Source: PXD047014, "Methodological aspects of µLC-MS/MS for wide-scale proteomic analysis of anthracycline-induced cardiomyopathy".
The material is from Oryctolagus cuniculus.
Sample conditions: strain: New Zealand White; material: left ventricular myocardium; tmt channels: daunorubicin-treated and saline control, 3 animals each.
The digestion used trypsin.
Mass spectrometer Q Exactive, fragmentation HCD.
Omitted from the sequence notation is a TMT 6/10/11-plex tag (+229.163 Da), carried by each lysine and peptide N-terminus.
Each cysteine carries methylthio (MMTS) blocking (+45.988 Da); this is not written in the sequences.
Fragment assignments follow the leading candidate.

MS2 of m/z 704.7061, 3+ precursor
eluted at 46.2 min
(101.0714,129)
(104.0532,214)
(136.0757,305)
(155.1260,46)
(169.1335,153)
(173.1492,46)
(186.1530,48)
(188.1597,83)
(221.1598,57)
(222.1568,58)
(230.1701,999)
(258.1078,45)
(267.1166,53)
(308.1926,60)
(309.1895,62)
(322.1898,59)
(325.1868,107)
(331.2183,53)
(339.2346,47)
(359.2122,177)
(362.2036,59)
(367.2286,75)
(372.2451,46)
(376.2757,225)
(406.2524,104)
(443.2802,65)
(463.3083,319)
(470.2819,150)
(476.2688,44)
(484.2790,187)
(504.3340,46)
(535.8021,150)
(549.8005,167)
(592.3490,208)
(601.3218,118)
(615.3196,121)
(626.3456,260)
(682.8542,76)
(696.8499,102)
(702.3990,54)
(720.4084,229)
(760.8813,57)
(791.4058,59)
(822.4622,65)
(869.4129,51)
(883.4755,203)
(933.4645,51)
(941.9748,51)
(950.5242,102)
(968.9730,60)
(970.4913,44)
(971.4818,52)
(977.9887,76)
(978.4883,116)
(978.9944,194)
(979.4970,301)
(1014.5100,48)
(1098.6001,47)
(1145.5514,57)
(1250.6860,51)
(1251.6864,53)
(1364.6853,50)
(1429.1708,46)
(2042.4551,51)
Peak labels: 376.28 y1 +K; 463.31 y2 +S; 592.35 y3 +E; 720.41 y4 +Q; 883.48 y5 +Y; 1014.51 y6 +M; 1145.55 y7 +M; 359.21 b1 +E; 322.19 b3(2+) +QR; 484.28 b6(2+) +PVQ; 1098.60 b7 +M; 549.80 b7(2+); 615.32 b8(2+) +M; 696.85 b9(2+) +Y; 760.88 b10(2+) +Q; 702.40 y4-H2O; 626.35 b3-NH3; 362.20 b4-NH3(2+); 822.46 b5-NH3; 950.52 b6-NH3; 331.22 a1; 258.11 int QE; 325.19 int PVQ; 101.07 Imm-Q; 104.05 Imm-M; 136.08 Imm-Y; 230.17 whole tag
Proposed peptide: EQRPVQMMYQESK (99%)
Modified residues: only the fixed ones
Chemical formula: C85[13C]8H152N22[15N]2O27S2
Monoisotopic mass: 2111.0909 Da
Precursor mass error: +2.6 ppm
Explained intensity: 61%
Species: Oryctolagus cuniculus
Stretches of unproven order: Q2-R3, P4-Q6